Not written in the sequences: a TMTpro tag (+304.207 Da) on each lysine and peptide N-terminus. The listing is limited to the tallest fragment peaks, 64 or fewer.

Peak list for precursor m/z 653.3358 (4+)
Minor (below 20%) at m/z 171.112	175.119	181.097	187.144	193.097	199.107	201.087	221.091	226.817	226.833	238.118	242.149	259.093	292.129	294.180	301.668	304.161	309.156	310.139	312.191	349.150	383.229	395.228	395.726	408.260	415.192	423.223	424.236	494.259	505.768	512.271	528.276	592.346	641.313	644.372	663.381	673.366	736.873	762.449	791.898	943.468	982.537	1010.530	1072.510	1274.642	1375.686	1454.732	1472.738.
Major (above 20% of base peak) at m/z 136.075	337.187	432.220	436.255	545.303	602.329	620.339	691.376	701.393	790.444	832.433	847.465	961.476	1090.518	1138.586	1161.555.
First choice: MPSAVGYQPTLAEEMGVLQER
Chance of being right: 0.99
Competing matches: none found
Mods: only the fixed ones | Calculated monoisotopic mass: 2609.3154 Da | Error: -0.5 ppm | Matched intensity: 90% | Order not shown by the fragments: P2-S3
Fragment matches: 136.08 [immonium Y], 171.11 [internal-AV], 175.12 [y1], 181.10 [internal-PT-H2O], 193.10 [internal-GY-CO], 199.11 [internal-PT], 201.09 [internal-AE], 221.09 [internal-GY], 242.15 [internal-LQ], 259.09 [internal-EE], 292.13 [internal-YQ], 294.18 [internal-PTL-H2O], 304.16 [y2], 312.19 [internal-PTL], 349.15 [internal-GYQ], 383.23 [internal-PTLA], 408.26 [a1], 415.19 [y3-NH3], 432.22 [y3], 436.26 [b1], 512.27 [internal-PTLAE], 528.28 [y4-NH3], 545.30 [y4], 592.35 [a3], 602.33 [b3-H2O], 620.34 [b3], 641.31 [internal-PTLAEE], 644.37 [y5], 663.38 [a4], 673.37 [b4-H2O], 691.38 [b4], 701.39 [y6], 736.87 [y13^2], 762.45 [a5], 790.44 [b5], 791.90 [y14-H2O^2], 832.43 [y7], 847.47 [b6], 943.47 [y8-H2O], 961.48 [y8], 982.54 [a7], 1010.53 [b7], 1072.51 [y9-H2O], 1090.52 [y9], 1138.59 [b8], 1161.56 [y10], 1274.64 [y11], 1375.69 [y12], 1454.73 [y13-H2O], 1472.74 [y13]

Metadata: Digested with trypsin. Mass spectrometer used: Orbitrap Fusion Lumos.